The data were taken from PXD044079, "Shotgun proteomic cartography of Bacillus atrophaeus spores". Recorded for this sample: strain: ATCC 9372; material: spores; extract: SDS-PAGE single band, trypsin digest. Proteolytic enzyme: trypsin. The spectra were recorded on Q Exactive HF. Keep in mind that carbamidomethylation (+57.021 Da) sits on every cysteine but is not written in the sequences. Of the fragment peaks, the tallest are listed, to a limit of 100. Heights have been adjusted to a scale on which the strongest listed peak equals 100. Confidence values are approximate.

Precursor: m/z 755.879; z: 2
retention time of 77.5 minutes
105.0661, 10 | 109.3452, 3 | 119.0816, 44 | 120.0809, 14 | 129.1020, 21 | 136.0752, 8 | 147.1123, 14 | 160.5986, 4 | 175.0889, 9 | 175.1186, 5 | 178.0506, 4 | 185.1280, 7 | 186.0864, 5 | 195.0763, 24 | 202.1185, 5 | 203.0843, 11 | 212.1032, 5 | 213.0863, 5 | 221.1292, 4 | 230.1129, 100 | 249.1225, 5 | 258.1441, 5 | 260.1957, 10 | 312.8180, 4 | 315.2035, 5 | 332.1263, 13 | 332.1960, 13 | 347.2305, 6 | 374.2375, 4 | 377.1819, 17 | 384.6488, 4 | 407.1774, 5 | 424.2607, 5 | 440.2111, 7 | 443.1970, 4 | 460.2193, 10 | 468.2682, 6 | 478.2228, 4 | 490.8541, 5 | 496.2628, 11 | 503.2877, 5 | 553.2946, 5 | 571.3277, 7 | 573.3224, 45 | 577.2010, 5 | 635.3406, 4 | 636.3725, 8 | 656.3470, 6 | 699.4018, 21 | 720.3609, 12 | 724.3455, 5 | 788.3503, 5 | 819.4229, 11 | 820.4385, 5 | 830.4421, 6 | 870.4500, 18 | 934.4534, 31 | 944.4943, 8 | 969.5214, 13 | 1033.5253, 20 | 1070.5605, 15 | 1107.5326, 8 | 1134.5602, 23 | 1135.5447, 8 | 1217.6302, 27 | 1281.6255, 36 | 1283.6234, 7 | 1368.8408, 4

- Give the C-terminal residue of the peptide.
  Residue: lysine (K).

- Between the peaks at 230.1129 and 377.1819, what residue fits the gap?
  Spacing 147.0690 -> phenylalanine (F), residue mass 147.0684.

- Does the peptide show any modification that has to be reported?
  Yes, namely oxidation on M8.

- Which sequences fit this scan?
  1. TQFTVDVM(+15.99)PETVK	99%

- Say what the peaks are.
  b2+ (230.11) | y5+ (573.32) | y11+ (1281.63) | y8+ (934.45) | y11-CH4SO+ (1217.63) | y10+ (1134.56) | y1-H2O+ (129.10) | y9+ (1033.53) | y8-CH4SO+ (870.45) | b3+ (377.18) | Imm-F (120.08) | y1+ (147.11) | y9-CH4SO+ (969.52) | y6+ (720.36) | y7+ (819.42) | b4-H2O+ (460.22) | y3+ (347.23) | b2-H2O+ (212.10) | b2-NH3+ (213.09) | a2+ (202.12) | FT internal (249.12) | FT-CO internal (221.13) | b4+ (478.22)
Further peaks fit a co-eluting peptide: MAEAYNMPVENIK [z=2] - b2+ (203.08) | y2+ (260.20) | b3+ (332.13) | y3+ (374.24) | y6+ (699.40) | y7+ (830.44)